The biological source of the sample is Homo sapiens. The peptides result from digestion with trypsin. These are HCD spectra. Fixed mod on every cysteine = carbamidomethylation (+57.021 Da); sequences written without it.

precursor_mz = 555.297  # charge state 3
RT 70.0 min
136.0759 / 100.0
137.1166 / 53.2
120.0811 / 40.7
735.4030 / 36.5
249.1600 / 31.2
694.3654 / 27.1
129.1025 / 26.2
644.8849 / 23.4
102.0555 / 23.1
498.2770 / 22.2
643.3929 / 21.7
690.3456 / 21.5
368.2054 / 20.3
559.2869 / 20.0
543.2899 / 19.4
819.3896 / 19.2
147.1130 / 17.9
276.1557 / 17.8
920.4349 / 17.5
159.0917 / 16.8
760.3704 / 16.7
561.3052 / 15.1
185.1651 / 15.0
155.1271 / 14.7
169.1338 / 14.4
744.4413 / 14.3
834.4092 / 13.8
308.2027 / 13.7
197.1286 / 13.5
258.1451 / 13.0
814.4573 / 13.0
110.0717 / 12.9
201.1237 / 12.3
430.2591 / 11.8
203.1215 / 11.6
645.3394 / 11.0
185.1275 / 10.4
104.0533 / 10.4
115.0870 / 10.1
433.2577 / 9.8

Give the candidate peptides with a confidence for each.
{"YIRPLTTEEWVEK": "firm, 99%"}

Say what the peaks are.
| m/z | ion |
|---|---|
| 147.1130 | y1 |
| 276.1557 | y2 |
| 561.3052 | y4 |
| 690.3456 | y5 |
| 819.3896 | y6 |
| 920.4349 | y7 |
| 694.3654 | y11 2+ |
| 433.2577 | b3 |
| 643.3929 | b5 |
| 744.4413 | b6 |
| 129.1025 | y1-H2O |
| 258.1451 | y2-H2O |
| 543.2899 | y4-H2O |
| 249.1600 | a2 |
| 102.0555 | immonium E |
| 136.0759 | immonium Y |
| 159.0917 | immonium W |

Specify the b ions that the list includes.
b3, b5 and b6.

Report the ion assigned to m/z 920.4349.
Identity of m/z 920.4349: y7 - the last 7 residues (TEEWVEK), charge 1+.

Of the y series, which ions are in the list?
y1, y2, y4, y5, y6, y7 and y11.